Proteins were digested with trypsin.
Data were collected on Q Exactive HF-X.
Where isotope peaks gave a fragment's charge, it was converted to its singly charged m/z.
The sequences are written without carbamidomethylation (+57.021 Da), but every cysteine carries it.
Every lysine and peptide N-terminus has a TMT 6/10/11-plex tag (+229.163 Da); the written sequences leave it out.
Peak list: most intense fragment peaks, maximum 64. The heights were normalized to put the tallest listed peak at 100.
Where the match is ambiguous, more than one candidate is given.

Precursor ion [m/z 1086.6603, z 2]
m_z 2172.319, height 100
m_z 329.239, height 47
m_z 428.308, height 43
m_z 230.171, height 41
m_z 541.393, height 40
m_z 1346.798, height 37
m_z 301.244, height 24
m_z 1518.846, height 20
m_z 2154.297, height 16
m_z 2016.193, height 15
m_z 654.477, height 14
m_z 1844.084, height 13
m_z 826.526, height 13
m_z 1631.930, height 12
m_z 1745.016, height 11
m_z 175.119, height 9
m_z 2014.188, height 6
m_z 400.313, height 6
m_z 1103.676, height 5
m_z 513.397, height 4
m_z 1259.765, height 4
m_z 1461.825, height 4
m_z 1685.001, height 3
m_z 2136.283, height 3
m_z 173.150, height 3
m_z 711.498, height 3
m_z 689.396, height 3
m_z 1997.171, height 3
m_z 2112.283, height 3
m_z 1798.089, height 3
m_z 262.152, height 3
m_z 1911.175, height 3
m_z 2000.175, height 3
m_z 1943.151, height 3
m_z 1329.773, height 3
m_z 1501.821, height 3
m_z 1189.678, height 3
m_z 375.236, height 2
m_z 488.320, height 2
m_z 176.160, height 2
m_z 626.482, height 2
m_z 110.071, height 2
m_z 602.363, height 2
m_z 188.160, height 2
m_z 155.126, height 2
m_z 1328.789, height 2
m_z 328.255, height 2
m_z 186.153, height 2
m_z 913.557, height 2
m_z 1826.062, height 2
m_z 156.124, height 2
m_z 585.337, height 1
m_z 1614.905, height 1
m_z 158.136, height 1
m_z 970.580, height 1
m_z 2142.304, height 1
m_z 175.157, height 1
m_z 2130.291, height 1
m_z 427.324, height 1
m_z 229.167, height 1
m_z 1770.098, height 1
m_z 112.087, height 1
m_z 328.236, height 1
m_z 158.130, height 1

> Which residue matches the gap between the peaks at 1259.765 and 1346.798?
Peak-to-peak difference 87.033; matches serine (S), residue mass 87.032.

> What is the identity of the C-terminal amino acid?
It is arginine (R).

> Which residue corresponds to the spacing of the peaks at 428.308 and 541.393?
With a residue mass of 113.084, leucine or isoleucine (L/I) matches the gap of 113.085.

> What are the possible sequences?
{"VVLIGDSGVGKSNLLSR": 0.99}

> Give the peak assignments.
p (2172.319); b1 (329.239); b2 (428.308); whole tag (230.171); b3 (541.393); y11 (1346.798); a1 (301.244); y13 (1518.846); b4 (654.477); y16 (1844.084); b6 (826.526); y14 (1631.930); y15 (1745.016); y1 (175.119); a2 (400.313); y8 (1103.676); a3 (513.397); y10 (1259.765); y12 (1461.825); b13 (1685.001); b5 (711.498); y6 (689.396); b14 (1798.089); y2 (262.152); b15 (1911.175); y11-NH3 (1329.773); y13-NH3 (1501.821); y3 (375.236); y4 (488.320); a4 (626.482); y5 (602.363); y11-H2O (1328.789); b7 (913.557); y16-H2O (1826.062); y5-NH3 (585.337); y14-NH3 (1614.905); b8 (970.580); a14 (1770.098); imm(R-NH3) (112.087)

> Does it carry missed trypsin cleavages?
The chain stayed uncut after K11, which makes 1.